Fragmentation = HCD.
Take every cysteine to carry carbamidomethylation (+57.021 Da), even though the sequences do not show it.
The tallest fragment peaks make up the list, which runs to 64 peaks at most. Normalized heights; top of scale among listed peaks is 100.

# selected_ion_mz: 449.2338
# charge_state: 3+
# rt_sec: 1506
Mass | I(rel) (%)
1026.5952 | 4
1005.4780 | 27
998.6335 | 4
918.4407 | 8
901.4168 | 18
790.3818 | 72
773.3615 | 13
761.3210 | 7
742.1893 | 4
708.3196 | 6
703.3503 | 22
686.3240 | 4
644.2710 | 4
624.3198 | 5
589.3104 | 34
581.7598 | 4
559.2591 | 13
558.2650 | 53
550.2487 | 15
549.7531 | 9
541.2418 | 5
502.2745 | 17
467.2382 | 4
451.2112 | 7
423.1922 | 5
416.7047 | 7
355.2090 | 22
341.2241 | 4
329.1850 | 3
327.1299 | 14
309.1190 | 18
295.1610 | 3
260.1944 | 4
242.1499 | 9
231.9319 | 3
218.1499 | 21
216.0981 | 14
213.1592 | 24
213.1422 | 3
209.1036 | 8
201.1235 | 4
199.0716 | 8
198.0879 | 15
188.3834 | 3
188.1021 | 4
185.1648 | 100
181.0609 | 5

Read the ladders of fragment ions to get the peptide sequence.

Neutral precursor mass: 1344.680 Da, from m/z 449.2338 at charge 3+.

The y series is read from the C-terminus and starts from water plus a proton (19.018):
y2 218.1499: +199.1321 = a gap (could be A + K, in either order)
y3 355.2090: +137.0591 = H
y4 502.2745: +147.0655 = F
y5 589.3104: +87.0359 = S
y6 703.3503: +114.0399 = N
y7 790.3818: +87.0315 = S
y8 918.4407: +128.0589 = Q
y9 1005.4780: +87.0373 = S
Step from the last y ion to MH+: 340.21 = an unread stretch

In the b series, reading runs from the N-terminus and begins at a proton (1.007):
b2 213.1592: +212.1519 = a gap (could be L/I + V, in either order)
b3 341.2241: +128.0649 = Q

Together the steps give (212.1519 Da)QSQSNSFH(199.1321 Da), with each open stretch written as its mass.

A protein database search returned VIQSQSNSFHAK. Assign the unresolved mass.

- VI: calculated 212.152, observed 212.1519
- AK: calculated 199.132, observed 199.1321
Total: 1344.679 Da calculated, 1344.680 Da from the precursor.

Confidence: secure, 99%
Matched peaks:
m/z 185.16: a(2)
m/z 188.10: int. QS-28
m/z 198.09: int. QS-18
m/z 201.12: y(2)-17
m/z 209.10: int. HA
m/z 213.16: b(2)
m/z 216.10: int. QS
m/z 218.15: y(2)
m/z 242.15: int. IQ
m/z 295.16: y(5)^2+
m/z 341.22: b(3)
m/z 355.21: y(3)
m/z 451.21: y(8)-17^2+
m/z 502.27: y(4)
m/z 558.27: y(10)-18^2+
m/z 589.31: y(5)
m/z 686.32: y(6)-17
m/z 703.35: y(6)
m/z 773.36: y(7)-17
m/z 790.38: y(7)
m/z 901.42: y(8)-17
m/z 918.44: y(8)
m/z 1005.48: y(9)